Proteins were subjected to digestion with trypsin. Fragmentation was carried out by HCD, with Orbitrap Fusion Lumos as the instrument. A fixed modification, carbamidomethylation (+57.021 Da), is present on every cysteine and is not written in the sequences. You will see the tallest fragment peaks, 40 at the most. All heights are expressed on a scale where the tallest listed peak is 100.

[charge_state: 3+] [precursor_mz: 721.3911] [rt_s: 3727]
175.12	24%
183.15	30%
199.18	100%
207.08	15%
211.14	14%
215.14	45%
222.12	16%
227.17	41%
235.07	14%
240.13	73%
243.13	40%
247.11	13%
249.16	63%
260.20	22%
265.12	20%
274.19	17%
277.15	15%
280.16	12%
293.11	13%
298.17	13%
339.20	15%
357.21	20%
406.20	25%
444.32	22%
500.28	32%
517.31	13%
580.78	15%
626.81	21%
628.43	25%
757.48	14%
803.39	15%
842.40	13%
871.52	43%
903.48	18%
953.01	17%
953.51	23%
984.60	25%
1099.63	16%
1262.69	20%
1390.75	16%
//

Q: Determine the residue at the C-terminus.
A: Lysine (K).

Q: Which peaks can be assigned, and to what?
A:
  260.20 y2 +LK
  444.32 y4 +AL
  628.43 y6 +AI
  757.48 y7 +E
  871.52 y8 +N
  984.60 y9 +I
  1099.63 y10 +D
  1262.69 y11 +Y
  1390.75 y12 +Q
  903.48 y16++
  953.01 y17++ +V
  357.21 b3 +EKV
  803.39 b14++
  240.13 b2-H2O
  339.20 b3-H2O
  580.78 b10-H2O++
  953.51 y17++ isotope

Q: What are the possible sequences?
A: EKVDATKQYDINEAIALLK - secure, 99%

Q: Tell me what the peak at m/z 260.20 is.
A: mz=260.20; ion=y2; description=the last 2 residues (LK), charge 1+